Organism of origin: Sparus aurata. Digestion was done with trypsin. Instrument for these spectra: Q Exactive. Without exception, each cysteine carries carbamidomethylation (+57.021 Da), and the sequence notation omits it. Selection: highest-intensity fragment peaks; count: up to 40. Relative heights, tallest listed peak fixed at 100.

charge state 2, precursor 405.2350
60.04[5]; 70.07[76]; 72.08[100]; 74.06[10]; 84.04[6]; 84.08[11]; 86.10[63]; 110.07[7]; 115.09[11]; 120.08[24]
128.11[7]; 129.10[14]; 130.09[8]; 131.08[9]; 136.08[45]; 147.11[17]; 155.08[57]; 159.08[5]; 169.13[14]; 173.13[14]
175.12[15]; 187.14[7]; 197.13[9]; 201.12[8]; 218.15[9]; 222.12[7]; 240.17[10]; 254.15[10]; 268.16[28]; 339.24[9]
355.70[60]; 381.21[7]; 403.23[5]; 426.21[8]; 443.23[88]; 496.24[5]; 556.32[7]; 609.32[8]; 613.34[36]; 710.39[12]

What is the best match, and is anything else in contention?
VPGLPGNR [confident]

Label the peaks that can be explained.
72.08 (imm(V)), 443.23 (y4), 70.07 (imm(P)), 86.10 (imm(L/I)), 355.70 (y7++), 155.08 (internal PG), 613.34 (y6), 268.16 (internal PGL), 175.12 (y1), 169.13 (a2), 710.39 (y7), 254.15 (b3), 197.13 (b2), 426.21 (y4-NH3), 222.12 (y4++), 556.32 (y5)